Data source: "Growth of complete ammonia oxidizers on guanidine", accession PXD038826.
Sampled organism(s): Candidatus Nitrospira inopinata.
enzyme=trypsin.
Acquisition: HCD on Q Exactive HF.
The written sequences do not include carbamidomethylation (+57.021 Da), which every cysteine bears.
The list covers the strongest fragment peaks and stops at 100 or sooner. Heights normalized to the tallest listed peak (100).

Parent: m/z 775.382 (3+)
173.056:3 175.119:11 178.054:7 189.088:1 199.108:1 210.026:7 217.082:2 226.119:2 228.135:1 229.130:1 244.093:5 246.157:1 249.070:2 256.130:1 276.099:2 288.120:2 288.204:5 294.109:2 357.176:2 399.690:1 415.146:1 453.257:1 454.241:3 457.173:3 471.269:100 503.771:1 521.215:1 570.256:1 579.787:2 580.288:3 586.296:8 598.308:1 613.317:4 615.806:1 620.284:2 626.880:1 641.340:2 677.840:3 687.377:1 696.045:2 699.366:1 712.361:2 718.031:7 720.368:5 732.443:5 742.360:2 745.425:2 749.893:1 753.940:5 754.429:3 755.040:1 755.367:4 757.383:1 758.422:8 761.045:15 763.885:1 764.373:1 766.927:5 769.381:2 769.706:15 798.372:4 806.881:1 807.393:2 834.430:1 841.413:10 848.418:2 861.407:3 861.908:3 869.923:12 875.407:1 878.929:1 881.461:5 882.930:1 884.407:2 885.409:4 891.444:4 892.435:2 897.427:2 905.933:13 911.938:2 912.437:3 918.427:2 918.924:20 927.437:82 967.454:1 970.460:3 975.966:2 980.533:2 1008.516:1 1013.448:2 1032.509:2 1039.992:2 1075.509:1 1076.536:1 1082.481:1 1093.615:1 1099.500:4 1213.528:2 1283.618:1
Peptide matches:
  [Carbamyl]-EALQRAEEELARSPDDPQAR (0.85)
  something unlisted (0.15)
Share of listed intensity explained: 70%
Source protein: Cytokinin riboside 5'-monophosphate phosphoribohydrolase (NITINOP_0860, A0A0S4KU13)
Annotation: y4+ 471.269, b16++ 927.437, b16-NH3++ 918.924, prec-NH3+++ 769.706, b15++ 869.923, y1+ 175.119, b7+ 841.413, y5+ 586.296, y19+++ 718.031, b12++ 720.368, b2+ 244.093, y8+ 885.409, b9+ 1099.500, y7+ 798.372, b13-NH3++ 755.367, y11++ 613.317, b15-NH3++ M+1 861.908, b8+ 970.460, y12++ 677.840, y4-NH3+ 454.241, b1+ 173.056, b15-NH3++ 861.407, y16-NH3++ M+1 912.437, b17++ 975.966, prec-H2O+++ 769.381, y13++ 742.360, b16-H2O++ 918.427, y16-NH3++ 911.938, y18-NH3++ 1032.509, int. PQ 226.119, b3+ 357.176, b18++ 1039.992, b5+ 641.340, y4-H2O+ 453.257, b17-NH3++ 967.454, y2+ 246.157, y14++ 806.881, b11+ 1283.618, b19++ 1075.509, b13++ 763.885, y7++ 399.690, y19++ 1076.536, y2-NH3+ 229.130, b9-NH3+ 1082.481, int. SPDD 415.146